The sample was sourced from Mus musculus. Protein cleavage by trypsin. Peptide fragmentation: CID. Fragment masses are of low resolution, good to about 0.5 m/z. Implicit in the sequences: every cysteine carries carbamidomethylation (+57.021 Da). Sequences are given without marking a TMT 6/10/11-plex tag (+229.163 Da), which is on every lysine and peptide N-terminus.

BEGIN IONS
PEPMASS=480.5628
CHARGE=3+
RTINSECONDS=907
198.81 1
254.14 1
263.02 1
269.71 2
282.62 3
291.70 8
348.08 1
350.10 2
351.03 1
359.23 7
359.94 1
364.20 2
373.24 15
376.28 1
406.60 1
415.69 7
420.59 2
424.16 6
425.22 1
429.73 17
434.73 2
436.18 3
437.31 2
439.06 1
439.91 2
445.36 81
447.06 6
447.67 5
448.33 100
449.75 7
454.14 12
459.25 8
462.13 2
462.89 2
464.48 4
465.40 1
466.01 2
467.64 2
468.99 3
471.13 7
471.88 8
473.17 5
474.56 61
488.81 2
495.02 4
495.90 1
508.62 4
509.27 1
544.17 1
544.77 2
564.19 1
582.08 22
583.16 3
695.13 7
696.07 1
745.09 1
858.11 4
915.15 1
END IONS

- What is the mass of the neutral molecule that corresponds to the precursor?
  First m/z − 1.00728, then × 3: 1438.667 Da.

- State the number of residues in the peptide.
  It contains 10 residues.

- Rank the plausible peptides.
  GHTGYLSCCR (good)

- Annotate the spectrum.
  * 291.70 = b4++ or y4++
* 373.24 = b5++
* 424.16 = b2+
* 425.22 = b2+ M+1
* 429.73 = y6++ or b6++
* 473.17 = b7++
* 474.56 = precursor-H2O+++
* 495.02 = y3+
* 495.90 = y3+ M+1
* 508.62 = y8++
* 582.08 = y4+ or b4+
* 695.13 = y5+
* 696.07 = y5+ M+1

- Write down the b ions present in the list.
  b2, b5 and b7.

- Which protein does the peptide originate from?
  Guanine nucleotide-binding protein G(I)/G(S)/G(T) subunit beta-2 (Gnb2, P62880), residues 141 to 150 (not unique: other genes encoding it, 2).